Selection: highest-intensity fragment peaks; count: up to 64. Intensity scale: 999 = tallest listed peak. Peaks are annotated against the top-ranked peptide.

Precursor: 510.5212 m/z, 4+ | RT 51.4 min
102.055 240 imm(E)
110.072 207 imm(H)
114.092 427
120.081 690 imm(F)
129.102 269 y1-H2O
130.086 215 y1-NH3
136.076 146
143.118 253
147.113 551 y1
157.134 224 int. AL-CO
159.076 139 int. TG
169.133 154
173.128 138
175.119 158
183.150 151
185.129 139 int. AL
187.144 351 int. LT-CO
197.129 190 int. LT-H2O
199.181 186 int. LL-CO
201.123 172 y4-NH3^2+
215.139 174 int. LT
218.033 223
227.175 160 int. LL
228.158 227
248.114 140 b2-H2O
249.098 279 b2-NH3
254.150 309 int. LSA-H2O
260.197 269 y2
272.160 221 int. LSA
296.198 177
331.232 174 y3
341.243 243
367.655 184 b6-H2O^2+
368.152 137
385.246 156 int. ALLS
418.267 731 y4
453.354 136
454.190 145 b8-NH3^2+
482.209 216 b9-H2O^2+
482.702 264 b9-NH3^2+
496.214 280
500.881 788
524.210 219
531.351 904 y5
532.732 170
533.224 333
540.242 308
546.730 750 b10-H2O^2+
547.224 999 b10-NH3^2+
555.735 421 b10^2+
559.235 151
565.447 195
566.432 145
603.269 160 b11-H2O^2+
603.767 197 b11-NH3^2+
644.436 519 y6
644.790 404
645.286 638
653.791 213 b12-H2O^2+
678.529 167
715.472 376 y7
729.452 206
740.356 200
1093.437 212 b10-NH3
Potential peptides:
1) QHDFSHATGELTALLSAIK, 90%
Mods: none; Chemical formula: C90H143N25O29; Theoretical neutral mass: 2038.0484 Da; Matched intensity: 63%; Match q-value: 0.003; Observed mass: 2038.056 Da

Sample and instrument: Protease used: trypsin. Instrument used: Q Exactive.